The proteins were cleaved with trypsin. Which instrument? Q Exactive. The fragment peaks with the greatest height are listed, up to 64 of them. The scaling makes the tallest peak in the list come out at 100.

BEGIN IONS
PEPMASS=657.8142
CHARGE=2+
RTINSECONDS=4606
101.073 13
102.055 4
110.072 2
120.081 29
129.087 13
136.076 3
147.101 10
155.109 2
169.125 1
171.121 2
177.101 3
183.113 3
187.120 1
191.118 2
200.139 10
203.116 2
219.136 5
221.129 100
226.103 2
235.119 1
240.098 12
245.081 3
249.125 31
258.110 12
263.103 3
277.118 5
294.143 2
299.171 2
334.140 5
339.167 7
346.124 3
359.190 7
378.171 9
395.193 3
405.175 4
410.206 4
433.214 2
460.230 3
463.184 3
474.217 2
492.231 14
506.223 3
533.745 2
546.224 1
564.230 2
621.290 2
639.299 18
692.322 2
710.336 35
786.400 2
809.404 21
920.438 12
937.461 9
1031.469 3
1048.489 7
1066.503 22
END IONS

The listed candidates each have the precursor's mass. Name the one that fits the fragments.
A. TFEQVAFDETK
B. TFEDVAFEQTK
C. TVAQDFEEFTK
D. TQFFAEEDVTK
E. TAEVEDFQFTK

Option A: TFEQVAFDETK.

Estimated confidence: secure
Explained peaks:
* 221.129 = a2
* 710.336 = y6
* 249.125 = b2
* 120.081 = imm F
* 1066.503 = y9
* 809.404 = y7
* 639.299 = y5
* 492.231 = y4
* 101.073 = imm Q
* 240.098 = internal EQ-H2O
* 920.438 = y8-NH3
* 258.110 = internal EQ
* 937.461 = y8
* 378.171 = b3
* 359.190 = y3-H2O
* 1048.489 = y9-H2O
* 277.118 = internal FE
* 334.140 = internal AFD
* 102.055 = imm E
* 405.175 = internal FEQ
* 506.223 = b4
* 463.184 = internal AFDE
* 263.103 = internal FD
* 346.124 = internal DET
* 460.230 = y8-H2O(2+)
* 474.217 = y4-H2O
* 692.322 = y6-H2O
* 299.171 = internal QVA
* 621.290 = y5-H2O